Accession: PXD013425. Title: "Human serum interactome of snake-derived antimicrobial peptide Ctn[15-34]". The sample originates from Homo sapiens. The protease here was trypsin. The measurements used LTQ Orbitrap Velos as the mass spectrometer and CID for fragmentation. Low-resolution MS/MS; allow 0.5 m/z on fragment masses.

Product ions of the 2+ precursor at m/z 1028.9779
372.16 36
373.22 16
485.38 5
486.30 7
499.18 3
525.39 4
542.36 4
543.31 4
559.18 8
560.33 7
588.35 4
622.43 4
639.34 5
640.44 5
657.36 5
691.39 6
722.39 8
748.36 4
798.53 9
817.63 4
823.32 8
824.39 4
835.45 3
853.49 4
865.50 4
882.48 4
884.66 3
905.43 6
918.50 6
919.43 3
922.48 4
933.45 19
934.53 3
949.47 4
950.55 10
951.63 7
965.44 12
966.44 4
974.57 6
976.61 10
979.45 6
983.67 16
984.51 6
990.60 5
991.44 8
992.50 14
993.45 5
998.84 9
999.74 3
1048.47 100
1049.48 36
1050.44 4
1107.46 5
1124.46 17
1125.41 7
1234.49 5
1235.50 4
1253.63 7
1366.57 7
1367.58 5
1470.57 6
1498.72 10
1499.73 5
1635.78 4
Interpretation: VGSQYRLEDSVTYHC[+57.0215]SR
ID confidence: 99%
Chemical formula: C86H133N27O30S | Calculated monoisotopic mass: 2055.9432 Da | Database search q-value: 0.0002 | Source protein: Complement factor B (CFB, P00751) | Residues: 177-193 | Protein's organism: Homo sapiens | Observed mass: 2055.941 Da
Interpreted peaks: 559.18 [y4]; 722.39 [y5]; 823.32 [y6]; 922.48 [y7]; 1124.46 [y9]; 1253.63 [y10]; 1366.57 [y11]; 979.45 [y16++]; 372.16 [b4]; 691.39 [b6]; 933.45 [b8]; 1048.47 [b9]; 1234.49 [b11]; 1498.72 [b13]; 1635.78 [b14]; 991.44 [y8-H2O]; 992.50 [y8-NH3]; 824.39 [y6 13C]; 934.53 [b8 13C]; 993.45 [y8-NH3 13C]; 1049.48 [b9 13C]; 1125.41 [y9 13C]; 1367.58 [y11 13C]; 1499.73 [b13 13C]